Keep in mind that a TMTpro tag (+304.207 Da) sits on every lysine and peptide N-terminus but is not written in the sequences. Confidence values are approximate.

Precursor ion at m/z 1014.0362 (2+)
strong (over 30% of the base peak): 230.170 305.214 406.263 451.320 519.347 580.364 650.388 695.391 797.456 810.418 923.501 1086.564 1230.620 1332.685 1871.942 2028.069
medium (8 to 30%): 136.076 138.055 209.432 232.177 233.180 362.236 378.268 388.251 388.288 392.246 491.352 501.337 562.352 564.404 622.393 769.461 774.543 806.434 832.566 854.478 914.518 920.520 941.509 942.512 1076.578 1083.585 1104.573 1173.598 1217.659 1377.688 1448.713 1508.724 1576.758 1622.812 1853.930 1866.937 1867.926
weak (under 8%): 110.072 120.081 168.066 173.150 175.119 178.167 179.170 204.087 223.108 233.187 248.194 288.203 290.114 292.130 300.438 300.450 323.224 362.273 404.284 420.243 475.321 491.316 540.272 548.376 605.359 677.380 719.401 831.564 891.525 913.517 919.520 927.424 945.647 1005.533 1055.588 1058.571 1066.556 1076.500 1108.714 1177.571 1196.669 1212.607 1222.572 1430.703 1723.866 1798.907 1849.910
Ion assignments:
451.320 → y1
580.364 → y2
695.391 → y3
810.418 → y4
923.501 → y5
1086.564 → y6
1173.598 → y7
1230.620 → y8
1377.688 → y9
1508.724 → y10
406.263 → b1
519.347 → b2
650.388 → b3
797.456 → b4
854.478 → b5
941.509 → b6
1104.573 → b7
1217.659 → b8
1332.685 → b9
1576.758 → b11
562.352 → y2-H2O
677.380 → y3-H2O
1212.607 → y8-H2O
501.337 → b2-H2O
378.268 → a1
491.352 → a2
622.393 → a3
769.461 → a4
913.517 → a6
1076.578 → a7
1005.533 → precursor-NH3++
292.130 → internal FGS
120.081 → imm(F)
136.076 → imm(Y)
305.214 → tag ion
Peptide: TLMFGSYLDDEK, firm
Mods: only the fixed ones
Formula: C79[13C]14H145N15[15N]4O28S
Calculated mass: 2026.0578 Da
Mass error: +0.0 ppm
Explained intensity: 63%
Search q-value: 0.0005
Measured neutral mass: 2026.058 Da
Residues the ladder does not order: none

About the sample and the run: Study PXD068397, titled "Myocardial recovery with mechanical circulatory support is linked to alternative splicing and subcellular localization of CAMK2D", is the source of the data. Organism(s): Homo sapiens. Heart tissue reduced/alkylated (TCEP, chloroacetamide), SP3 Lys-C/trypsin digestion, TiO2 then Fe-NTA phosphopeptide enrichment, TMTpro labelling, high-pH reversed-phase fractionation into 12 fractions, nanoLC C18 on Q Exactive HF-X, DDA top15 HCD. The digesting enzyme was trypsin. The measurements were made on Q Exactive HF-X. Fragments with a clear isotope pattern were recalculated as singly charged ions.